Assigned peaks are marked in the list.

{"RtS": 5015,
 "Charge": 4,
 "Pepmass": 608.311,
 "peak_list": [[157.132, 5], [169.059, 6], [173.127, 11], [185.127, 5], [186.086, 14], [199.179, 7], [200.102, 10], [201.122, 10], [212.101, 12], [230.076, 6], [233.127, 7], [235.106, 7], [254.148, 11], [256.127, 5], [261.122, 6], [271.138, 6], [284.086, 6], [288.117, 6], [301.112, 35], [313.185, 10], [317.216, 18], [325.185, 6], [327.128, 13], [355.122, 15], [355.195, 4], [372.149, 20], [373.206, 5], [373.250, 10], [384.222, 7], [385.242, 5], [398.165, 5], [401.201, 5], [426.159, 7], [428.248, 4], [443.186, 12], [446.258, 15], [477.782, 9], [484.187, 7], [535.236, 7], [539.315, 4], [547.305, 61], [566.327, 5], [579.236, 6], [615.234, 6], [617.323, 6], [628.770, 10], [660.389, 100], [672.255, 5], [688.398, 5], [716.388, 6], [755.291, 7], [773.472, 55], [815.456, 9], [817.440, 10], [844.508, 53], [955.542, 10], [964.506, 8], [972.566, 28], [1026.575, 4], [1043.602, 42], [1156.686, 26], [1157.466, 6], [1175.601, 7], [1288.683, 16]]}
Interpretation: no reliable match
Measured neutral mass: 2429.215 Da

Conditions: The proteins were cleaved with trypsin. The instrument in this experiment was Orbitrap Fusion Lumos; ions were fragmented by HCD.